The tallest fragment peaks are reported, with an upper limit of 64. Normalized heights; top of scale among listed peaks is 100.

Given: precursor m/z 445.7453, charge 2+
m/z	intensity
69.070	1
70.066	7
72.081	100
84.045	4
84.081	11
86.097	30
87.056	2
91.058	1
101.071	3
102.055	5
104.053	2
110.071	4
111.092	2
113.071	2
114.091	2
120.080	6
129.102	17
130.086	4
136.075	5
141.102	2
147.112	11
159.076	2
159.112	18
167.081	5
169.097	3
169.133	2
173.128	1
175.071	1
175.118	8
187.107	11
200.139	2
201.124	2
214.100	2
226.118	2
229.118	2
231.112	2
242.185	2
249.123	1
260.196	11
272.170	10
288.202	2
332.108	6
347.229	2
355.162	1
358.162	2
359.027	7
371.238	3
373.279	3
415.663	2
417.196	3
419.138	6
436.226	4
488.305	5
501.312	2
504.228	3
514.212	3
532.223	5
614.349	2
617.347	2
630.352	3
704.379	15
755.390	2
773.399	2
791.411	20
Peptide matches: {"VSSEDIIK": "firm"}
Modified residues: none; Monoisotopic mass: 889.4757 Da; Precursor mass error: +0.4 ppm; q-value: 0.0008; Measured neutral mass: 889.476 Da; Order taken from the database: none
Explained peaks: 72.081 (immonium V), 86.097 (immonium L/I), 791.411 (y7), 159.112 (a2), 129.102 (y1-H2O), 704.379 (y6), 260.196 (y2), 84.081 (immonium K-NH3), 187.107 (b2), 147.112 (y1), 332.108 (int SED), 419.138 (int SSED), 488.305 (y4), 102.055 (immonium E), 84.045 (immonium E-H2O), 130.086 (y1-NH3), 373.279 (y3), 169.097 (b2-H2O), 201.124 (int DI-CO), 617.347 (y5), 773.399 (y7-H2O), 358.162 (int EDI), 242.185 (y2-H2O), 229.118 (int DI), 175.071 (int SS)

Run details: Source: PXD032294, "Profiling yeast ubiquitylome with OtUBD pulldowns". The material is from Saccharomyces cerevisiae. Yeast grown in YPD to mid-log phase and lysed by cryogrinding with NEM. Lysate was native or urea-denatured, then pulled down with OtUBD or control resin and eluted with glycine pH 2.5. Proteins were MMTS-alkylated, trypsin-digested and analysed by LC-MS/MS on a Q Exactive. Conditions of this sample: material: whole cell lysate, affinity pulldown eluate; medium: YPD; time: mid-exponential phase. The protease used was trypsin. MS instrument: Q Exactive.